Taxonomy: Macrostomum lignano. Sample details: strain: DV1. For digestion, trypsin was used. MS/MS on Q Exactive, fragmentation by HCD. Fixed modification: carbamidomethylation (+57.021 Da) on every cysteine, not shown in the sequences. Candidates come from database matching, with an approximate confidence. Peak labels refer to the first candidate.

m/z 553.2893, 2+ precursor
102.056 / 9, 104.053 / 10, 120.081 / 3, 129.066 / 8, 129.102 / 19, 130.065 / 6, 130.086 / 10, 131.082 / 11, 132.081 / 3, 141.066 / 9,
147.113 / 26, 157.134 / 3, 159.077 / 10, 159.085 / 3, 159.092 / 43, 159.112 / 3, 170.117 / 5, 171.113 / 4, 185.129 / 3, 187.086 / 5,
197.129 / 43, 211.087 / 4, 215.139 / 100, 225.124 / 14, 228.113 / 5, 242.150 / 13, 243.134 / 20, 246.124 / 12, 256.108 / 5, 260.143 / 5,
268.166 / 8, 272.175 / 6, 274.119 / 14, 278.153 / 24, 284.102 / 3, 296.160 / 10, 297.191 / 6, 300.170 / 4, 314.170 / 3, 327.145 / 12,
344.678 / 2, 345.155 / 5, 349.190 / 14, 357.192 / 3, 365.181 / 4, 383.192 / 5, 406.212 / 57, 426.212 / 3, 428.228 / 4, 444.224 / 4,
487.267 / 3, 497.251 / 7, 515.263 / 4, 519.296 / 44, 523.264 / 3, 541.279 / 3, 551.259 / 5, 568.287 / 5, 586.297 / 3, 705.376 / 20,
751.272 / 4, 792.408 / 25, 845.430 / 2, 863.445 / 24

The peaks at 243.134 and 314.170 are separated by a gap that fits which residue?
Subtraction gives 71.036, which matches the residue mass of alanine (A) (71.037).

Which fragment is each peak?
* 147.113 = y1
* 278.153 = y2
* 349.190 = y3
* 406.212 = y4
* 519.296 = y5
* 705.376 = y6
* 792.408 = y7
* 863.445 = y8
* 243.134 = b2
* 314.170 = b3
* 129.102 = y1-H2O
* 130.086 = y1-NH3
* 260.143 = y2-H2O
* 344.678 = y6-NH3(2+)
* 845.430 = y8-H2O
* 225.124 = b2-H2O
* 296.160 = b3-H2O
* 383.192 = b4-H2O
* 102.056 = a1
* 215.139 = a2
* 129.066 = int GA
* 131.082 = int AS-CO
* 141.066 = int AS-H2O
* 157.134 = int LA-CO
* 159.077 = int AS
* 171.113 = int LG
* 185.129 = int LA
* 242.150 = int LGA
* 246.124 = int SW-CO
* 256.108 = int SW-H2O
* 272.175 = int WL-CO
* 274.119 = int SW
* 300.170 = int WL
* 327.145 = int ASW-H2O
* 345.155 = int ASW
* 357.192 = int WLG
* 428.228 = int WLGA
* 444.224 = int SWLG
* 104.053 = M immonium
* 159.092 = W immonium

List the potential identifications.
ELASWLGAMK (99%)